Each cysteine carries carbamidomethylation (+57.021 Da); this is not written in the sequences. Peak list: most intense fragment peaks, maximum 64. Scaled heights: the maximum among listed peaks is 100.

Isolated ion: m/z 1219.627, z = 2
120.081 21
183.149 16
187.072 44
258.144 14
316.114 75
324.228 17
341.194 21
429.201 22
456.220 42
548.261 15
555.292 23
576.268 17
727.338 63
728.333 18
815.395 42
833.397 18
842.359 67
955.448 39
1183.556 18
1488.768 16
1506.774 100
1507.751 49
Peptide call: GEELFTGVVPILVELDGDVN(+0.98)GHK (confidence 0.99)
Formula: C109H172N26O37
Explained intensity: 87%
Backbone bonds with an ion: 13 of 22
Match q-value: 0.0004
Protein: Green fluorescent protein (GFP, P42212)
Residues: 4-26
Protein's organism: Aequorea victoria
Peak labels: [(120.081, "F immonium"), (187.072, "b2"), (258.144, "int(TGV)"), (316.114, "b3"), (324.228, "int(PIL)"), (341.194, "y3"), (429.201, "b4"), (456.220, "y4"), (555.292, "y5"), (576.268, "b5"), (727.338, "y7"), (815.395, "b8-H2O"), (833.397, "b8"), (842.359, "y8"), (955.448, "y9"), (1183.556, "y11"), (1488.768, "y14-H2O"), (1506.774, "y14")]

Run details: Sampled organism(s): Homo sapiens. Sample conditions: strain: HEK293T; material: cell lysate; genotype: transient expression of GFP-TLNRD1; treatment: GFP-TLNRD1 bait; medium: DMEM with 10% fetal bovine serum; extract: GFP-Trap pulldown. Proteins were subjected to digestion with trypsin. Tandem mass spectra were obtained on Orbitrap Fusion Lumos by means of HCD fragmentation.